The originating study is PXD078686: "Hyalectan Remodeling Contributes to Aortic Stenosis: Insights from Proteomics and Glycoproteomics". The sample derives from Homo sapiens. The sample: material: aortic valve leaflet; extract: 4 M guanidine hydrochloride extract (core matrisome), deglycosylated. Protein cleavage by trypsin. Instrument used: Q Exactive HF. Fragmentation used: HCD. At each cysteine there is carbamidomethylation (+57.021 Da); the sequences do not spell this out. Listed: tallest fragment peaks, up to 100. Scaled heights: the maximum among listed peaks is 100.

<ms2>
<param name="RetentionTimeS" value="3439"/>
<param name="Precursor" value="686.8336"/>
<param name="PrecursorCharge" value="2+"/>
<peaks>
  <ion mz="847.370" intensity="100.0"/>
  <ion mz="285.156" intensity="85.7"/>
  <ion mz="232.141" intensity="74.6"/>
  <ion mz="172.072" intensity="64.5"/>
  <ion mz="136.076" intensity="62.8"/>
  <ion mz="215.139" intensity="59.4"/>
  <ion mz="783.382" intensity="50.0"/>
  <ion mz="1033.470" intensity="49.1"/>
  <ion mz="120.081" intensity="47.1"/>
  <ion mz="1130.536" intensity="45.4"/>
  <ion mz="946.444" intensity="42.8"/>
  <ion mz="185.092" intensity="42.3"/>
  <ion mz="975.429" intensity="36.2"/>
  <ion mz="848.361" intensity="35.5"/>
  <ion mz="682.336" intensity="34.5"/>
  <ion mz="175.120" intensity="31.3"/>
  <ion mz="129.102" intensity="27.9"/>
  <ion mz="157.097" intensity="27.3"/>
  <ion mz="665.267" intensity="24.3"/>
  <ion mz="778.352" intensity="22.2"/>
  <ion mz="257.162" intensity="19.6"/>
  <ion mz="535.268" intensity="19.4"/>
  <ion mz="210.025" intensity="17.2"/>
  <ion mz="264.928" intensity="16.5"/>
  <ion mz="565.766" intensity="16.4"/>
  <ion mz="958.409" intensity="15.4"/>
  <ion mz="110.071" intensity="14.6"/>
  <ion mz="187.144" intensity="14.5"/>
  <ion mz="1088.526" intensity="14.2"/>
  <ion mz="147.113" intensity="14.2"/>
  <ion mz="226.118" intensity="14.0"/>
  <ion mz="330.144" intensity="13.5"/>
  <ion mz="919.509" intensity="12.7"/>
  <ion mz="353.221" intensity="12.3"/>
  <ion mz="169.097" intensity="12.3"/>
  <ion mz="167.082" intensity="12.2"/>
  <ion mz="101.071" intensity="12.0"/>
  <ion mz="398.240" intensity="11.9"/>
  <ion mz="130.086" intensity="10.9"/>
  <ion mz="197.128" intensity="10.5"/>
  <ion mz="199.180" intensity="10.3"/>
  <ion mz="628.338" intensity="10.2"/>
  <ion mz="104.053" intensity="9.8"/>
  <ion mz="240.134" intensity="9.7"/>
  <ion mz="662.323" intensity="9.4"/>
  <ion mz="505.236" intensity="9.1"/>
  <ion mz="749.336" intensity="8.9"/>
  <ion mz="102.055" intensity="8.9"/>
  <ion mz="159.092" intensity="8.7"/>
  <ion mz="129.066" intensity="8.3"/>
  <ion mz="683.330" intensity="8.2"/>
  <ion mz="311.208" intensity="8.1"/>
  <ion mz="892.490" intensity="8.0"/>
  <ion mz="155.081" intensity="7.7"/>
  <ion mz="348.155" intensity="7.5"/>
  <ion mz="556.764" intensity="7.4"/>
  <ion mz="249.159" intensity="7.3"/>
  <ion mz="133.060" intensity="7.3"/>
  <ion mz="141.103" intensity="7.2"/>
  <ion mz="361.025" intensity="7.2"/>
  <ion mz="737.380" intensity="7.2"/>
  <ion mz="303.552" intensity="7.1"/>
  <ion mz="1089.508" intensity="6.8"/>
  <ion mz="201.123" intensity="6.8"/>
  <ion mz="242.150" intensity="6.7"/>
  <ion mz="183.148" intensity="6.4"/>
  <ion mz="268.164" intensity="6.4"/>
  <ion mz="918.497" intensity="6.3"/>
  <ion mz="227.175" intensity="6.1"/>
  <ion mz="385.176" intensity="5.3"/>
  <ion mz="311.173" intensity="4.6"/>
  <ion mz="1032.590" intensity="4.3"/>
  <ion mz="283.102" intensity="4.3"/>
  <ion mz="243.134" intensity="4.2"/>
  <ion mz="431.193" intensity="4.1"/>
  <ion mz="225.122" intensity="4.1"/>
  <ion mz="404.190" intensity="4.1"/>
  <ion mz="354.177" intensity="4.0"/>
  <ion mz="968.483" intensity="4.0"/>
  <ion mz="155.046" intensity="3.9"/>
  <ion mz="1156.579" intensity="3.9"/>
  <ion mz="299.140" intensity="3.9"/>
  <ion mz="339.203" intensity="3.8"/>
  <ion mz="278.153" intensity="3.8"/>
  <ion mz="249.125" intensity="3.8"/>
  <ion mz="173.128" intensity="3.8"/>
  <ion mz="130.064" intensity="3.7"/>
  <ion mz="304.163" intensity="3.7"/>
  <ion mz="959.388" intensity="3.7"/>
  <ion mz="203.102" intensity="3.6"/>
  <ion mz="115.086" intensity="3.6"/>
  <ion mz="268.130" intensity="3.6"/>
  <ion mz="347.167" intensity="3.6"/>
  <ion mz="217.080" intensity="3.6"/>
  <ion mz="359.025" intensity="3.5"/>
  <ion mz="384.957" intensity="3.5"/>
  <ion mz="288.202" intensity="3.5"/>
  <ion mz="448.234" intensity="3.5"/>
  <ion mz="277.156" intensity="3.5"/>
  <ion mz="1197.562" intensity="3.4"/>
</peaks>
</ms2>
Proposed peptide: EIPSYTFSCIR
ID confidence: very strong, 99%
Elemental formula: C61H93N15O19S; Mass error: +2.4 ppm; Matched intensity: 32%; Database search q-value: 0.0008; Source protein: Extracellular matrix protein 2 (ECM2, O94769); Position in protein: 676-686; Neutral mass: 1371.653 Da; Residues whose order the peaks leave open: E1-I2
Peak assignments: 102.06 (a1); 120.08 (immonium F); 136.08 (immonium Y); 175.12 (y1); 215.14 (a2); 225.12 (b2-H2O); 243.13 (b2); 288.20 (y2); 330.14 (internal PSY-H2O); 348.16 (internal PSY); 448.23 (y3); 535.27 (y4); 556.76 (y9-H2O^2); 565.77 (y9^2); 682.34 (y5); 783.38 (y6); 946.44 (y7); 1033.47 (y8); 1130.54 (y9)